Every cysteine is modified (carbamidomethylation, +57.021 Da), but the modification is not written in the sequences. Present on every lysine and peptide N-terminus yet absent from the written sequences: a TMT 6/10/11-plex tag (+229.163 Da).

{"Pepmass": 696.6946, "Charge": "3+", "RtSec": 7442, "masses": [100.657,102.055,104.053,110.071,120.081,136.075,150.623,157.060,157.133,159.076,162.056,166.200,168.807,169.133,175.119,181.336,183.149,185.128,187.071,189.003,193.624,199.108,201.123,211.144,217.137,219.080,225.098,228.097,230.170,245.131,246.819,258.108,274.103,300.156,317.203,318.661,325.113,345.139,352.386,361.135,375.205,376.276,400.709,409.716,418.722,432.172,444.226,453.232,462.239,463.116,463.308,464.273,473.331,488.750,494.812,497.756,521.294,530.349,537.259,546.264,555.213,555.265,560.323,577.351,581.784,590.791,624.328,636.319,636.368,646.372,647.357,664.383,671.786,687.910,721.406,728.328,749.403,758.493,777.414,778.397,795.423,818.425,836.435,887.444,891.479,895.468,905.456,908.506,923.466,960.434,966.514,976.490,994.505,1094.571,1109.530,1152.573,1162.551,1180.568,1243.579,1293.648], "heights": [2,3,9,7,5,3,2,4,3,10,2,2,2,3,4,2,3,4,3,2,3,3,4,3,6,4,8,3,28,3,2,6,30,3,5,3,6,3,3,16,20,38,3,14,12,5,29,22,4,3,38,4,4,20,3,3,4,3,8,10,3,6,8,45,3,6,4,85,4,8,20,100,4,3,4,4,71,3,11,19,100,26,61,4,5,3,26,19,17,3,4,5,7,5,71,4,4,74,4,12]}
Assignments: y1 +K 376.28; y2 +S 463.31; y3 +N 577.35; y4 +S 664.38; y5 +M 795.42; y6 +I 908.51; y8 +DA 1094.57; b1 +S 317.20; b2 +F 464.27; b3 +G 521.29; b4 +D 636.32; b5 +L 749.40; b6 +S 836.44; b7 +S 923.47; b8 +A 994.51; b9 +D 1109.53; b10 +A 1180.57; b11 +I 1293.65; y3-NH3 560.32; y4-H2O 646.37; y4-NH3 647.36; y5-H2O 777.41; y5-NH3 778.40; y6-NH3 891.48; b6-H2O 818.43; b7-H2O 905.46; b8-H2O 976.49; b10-H2O 1162.55; a5 721.41; a7 895.47; a8 966.51; a10 1152.57; int(AI-CO) 157.13; int(SA) 159.08; int(AI) 185.13; int(AD) 187.07; int(LS) 201.12; int(IM-CO) 217.14; int(MS) 219.08; int(IM) 245.13; int(ADA) 258.11; int(SAD) 274.10; int(DAI) 300.16; int(SADA) 345.14; int(SSAD) 361.14; imm M 104.05; imm F 120.08; whole tag 230.17
Peptide call: SFGDLSSADAIMSNSK (0.99)
Calculated monoisotopic mass: 2087.0611 Da
Error: +0.4 ppm
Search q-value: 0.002
Species: Felis catus
Observed mass: 2087.062 Da
Specificity: one end was not made by the enzyme
Order not shown by the fragments: none

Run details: Source organism: Felis catus. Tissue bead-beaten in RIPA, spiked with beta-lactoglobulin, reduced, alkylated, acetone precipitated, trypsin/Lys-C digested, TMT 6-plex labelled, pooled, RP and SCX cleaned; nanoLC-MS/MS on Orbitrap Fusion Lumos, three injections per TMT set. Enzyme used for proteolysis: trypsin. Spectra from Orbitrap Fusion Lumos.